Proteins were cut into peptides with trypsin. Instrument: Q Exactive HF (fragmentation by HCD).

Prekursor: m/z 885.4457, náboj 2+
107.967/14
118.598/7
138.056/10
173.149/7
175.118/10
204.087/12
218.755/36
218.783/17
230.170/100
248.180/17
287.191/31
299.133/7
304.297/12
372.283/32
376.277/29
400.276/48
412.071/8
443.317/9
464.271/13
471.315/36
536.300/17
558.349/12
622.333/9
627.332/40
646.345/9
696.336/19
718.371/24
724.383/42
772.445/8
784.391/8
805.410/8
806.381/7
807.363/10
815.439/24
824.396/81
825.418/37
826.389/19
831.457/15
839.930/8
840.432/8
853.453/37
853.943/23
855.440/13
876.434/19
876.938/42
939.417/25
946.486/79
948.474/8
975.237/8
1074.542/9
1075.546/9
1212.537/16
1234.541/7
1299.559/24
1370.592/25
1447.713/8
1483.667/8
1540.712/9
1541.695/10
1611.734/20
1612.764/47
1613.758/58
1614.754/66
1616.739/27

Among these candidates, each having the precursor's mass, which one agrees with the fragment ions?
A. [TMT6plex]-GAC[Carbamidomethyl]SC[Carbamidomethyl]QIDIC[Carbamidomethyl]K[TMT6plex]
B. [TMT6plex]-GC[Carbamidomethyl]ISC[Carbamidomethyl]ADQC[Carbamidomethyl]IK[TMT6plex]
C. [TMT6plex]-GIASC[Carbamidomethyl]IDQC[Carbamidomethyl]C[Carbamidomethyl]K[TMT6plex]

Select C ([TMT6plex]-GIASC[Carbamidomethyl]IDQC[Carbamidomethyl]C[Carbamidomethyl]K[TMT6plex]). Series b and y, matched ions: 4 for A, 4 for B and 17 for C.

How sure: very high
Peak assignments: 376.277 (y1), 536.300 (y2), 696.336 (y3), 824.396 (y4), 939.417 (y5), 1212.537 (y7), 1299.559 (y8), 1370.592 (y9), 1483.667 (y10), 287.191 (b1), 400.276 (b2), 471.315 (b3), 558.349 (b4), 718.371 (b5), 831.457 (b6), 946.486 (b7), 1074.542 (b8), 806.381 (y4-H2O), 807.363 (y4-NH3), 372.283 (a2), 443.317 (a3), 876.434 (parent-H2O^2), 876.938 (parent-NH3^2), 230.170 (tag ion), 1075.546 (b8 iso1)